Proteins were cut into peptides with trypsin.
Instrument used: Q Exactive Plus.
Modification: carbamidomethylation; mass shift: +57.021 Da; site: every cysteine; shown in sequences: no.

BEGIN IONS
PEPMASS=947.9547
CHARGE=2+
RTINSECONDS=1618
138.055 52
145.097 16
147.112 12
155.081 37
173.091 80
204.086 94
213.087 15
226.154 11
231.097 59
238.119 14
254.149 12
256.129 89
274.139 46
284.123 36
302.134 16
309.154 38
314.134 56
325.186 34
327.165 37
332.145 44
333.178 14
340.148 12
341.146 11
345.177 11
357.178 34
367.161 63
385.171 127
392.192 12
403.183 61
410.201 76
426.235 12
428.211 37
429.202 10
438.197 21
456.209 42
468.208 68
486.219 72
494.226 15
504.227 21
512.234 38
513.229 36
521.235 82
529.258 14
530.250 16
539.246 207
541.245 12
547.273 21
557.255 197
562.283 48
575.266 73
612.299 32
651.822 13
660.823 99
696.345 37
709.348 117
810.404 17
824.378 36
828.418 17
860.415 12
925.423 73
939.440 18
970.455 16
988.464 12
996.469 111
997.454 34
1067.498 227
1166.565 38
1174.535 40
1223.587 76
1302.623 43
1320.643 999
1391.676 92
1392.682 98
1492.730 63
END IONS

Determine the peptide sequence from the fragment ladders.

The precursor's neutral mass is 1893.895 Da, given m/z 947.9547 and charge 2+.

y series, read from the C-terminus, starting from water plus a proton (19.018):
y1 147.112: +128.094 = K
y 333.178: +186.066 = a gap that could be W, or A + D, or E + G
y 562.283: +229.105 = a gap that could be Q + T
y 709.348: +147.065 = F
y 824.378: +115.030 = D
y 925.423: +101.045 = T
y 996.469: +71.046 = A
y 1067.498: +71.029 = A
y 1166.565: +99.067 = V
y 1223.587: +57.022 = G
y 1320.643: +97.056 = P
y 1391.676: +71.033 = A
y 1492.730: +101.054 = T
End of the y ladder to MH+: 402.17 = an unresolved gap

In the b series, reading runs from the N-terminus and begins at a proton (1.007):
b2 173.091: +172.084 = a gap that could be A + T
b3 274.139: +101.048 = T
b4 403.183: +129.044 = E
b5 504.227: +101.044 = T
b6 575.266: +71.039 = A
b 828.418: +253.152 = a gap that could be P + R

Combined: [gap 172.084]TETAPGVAATDF[gap 229.105][gap 186.066]K. These steps give only the mass of each gap.

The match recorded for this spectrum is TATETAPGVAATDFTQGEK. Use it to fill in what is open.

TA weighs 172.085, for the gap of 172.084.
TQ weighs 229.106, for the gap of 229.105.
GE weighs 186.064, for the gap of 186.066.
The whole peptide comes to 1893.896 Da, against 1893.895 measured.

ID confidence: 99%
Peak annotations: y1 (147.112); y3 (333.178); y5 (562.283); y6 (709.348); y7 (824.378); y8 (925.423); y9 (996.469); y10 (1067.498); y11 (1166.565); y12 (1223.587); y12++ (612.299); y13 (1320.643); y13++ (660.823); y14 (1391.676); y14++ (696.345); y15 (1492.730); b2 (173.091); b3 (274.139); b4 (403.183); b5 (504.227); b6 (575.266); b9 (828.418); y13-H2O (1302.623); y13-H2O++ (651.822); b2-H2O (155.081); b3-H2O (256.129); b4-H2O (385.171); b5-H2O (486.219); b6-H2O (557.255); b9-H2O (810.404); a2 (145.097); a6 (547.273); precursor-NH3++ (939.440); internal-TE-H2O (213.087); internal-TE (231.097); internal-PGV (254.149); internal-ATE-H2O (284.123); internal-ATE (302.134); internal-TET-H2O (314.134); internal-APGV (325.186); internal-TAPG (327.165); internal-TET (332.145); y14 M+1 (1392.682)